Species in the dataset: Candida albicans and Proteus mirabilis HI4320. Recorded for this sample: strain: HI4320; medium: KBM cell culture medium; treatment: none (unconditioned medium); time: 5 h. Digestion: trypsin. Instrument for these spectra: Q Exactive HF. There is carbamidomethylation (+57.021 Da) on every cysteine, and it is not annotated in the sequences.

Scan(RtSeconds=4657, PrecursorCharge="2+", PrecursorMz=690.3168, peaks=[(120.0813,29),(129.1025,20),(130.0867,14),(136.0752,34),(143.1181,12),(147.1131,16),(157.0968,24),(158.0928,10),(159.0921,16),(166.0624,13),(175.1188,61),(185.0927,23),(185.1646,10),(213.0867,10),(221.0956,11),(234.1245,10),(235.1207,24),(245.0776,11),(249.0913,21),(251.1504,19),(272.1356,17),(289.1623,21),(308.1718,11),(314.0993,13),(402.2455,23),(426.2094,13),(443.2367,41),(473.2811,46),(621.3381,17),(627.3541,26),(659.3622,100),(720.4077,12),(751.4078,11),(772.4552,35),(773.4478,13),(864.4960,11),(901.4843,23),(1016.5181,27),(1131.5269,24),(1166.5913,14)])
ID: M[Oxidation]TDDEIWALNR
Confidence in the match: high, 99%
Modifications: oxidation on M1
Precursor mass error: +0.2 ppm
Share of listed intensity explained: 53%
Bond coverage: 9 of 10
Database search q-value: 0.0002
Source protein: Pyruvate dehydrogenase E1 component (aceE, B4F0Y8)
Peptide ends: one end was not made by the enzyme
Order not fixed by the main ion series: M1-T2
Peak annotations: {"y(1)-NH3": 158.0928, "Imm-W": 159.0921, "y(1)": 175.1188, "b(2)-CH4SO": 185.0927, "a(2)": 221.0956, "internal-DE": 245.0776, "b(2)": 249.0913, "y(2)-NH3": 272.1356, "y(2)": 289.1623, "y(3)": 402.2455, "y(4)": 473.2811, "y(5)": 659.3622, "y(6)": 772.4552, "y(7)": 901.4843, "y(8)": 1016.5181, "y(9)": 1131.5269}